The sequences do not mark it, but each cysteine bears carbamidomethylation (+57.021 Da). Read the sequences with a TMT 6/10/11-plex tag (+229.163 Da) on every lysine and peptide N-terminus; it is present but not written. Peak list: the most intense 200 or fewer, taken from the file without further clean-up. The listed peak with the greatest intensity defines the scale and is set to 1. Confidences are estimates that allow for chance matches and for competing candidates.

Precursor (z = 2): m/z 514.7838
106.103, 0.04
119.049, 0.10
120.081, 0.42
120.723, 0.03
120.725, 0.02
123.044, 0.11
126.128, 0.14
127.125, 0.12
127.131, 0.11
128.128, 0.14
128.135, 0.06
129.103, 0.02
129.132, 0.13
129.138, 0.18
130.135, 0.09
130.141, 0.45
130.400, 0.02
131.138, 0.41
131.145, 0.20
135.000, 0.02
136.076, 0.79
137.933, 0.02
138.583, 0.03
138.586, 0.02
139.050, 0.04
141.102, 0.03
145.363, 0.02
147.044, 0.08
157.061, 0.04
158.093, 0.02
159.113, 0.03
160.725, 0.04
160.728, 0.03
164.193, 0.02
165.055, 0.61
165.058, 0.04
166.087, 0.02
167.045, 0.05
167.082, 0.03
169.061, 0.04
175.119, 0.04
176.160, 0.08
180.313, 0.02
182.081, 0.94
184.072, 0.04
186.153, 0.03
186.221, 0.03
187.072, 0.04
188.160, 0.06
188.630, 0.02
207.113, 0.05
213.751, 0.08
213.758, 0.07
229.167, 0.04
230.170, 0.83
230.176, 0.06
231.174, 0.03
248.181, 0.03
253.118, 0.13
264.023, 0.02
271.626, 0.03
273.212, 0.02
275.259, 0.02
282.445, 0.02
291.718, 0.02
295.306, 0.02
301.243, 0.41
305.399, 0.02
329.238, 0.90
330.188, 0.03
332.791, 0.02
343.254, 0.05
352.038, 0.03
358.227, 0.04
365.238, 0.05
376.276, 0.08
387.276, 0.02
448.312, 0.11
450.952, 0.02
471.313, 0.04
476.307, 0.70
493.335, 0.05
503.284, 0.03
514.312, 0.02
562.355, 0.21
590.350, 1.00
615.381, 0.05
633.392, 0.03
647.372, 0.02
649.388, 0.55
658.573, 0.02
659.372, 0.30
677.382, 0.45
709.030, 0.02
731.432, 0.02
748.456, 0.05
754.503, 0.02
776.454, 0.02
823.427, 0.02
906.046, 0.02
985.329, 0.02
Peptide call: VFNSVAY (0.98)
Modifications: only the fixed ones
Calculated mass: 1027.5541 Da
Mass error: -1.1 ppm
Share of listed intensity explained: 76%
Bond coverage: 6 of 6
Precursor neutral mass: 1027.553 Da
Order taken from the database: none
Peak labels:
182.081 y1
253.118 y2
329.238 b1
476.307 b2
590.350 b3
677.382 b4
776.454 b5
659.372 b4-H2O
301.243 a1
448.312 a2
562.355 a3
649.388 a4
748.456 a5
120.081 imm(F)
136.076 imm(Y)
230.170 intact tag
126.128 reporter
127.125 reporter
127.131 reporter
128.128 reporter
128.135 reporter
129.132 reporter
129.138 reporter
130.135 reporter
130.141 reporter
131.138 reporter
131.145 reporter
231.174 intact tag isotope

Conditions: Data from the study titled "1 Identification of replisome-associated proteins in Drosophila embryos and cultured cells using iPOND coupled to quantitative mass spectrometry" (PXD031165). The origin of the sample is Drosophila melanogaster. The sample: material: whole embryos; time: 3-5 h after egg laying (post-MZT); extract: iPOND streptavidin pull-down of EdU-labelled nascent chromatin; multiplexed conditions: EdU pulse and thymidine chase replicates. Digestion was done with trypsin. Ions fragmented via HCD.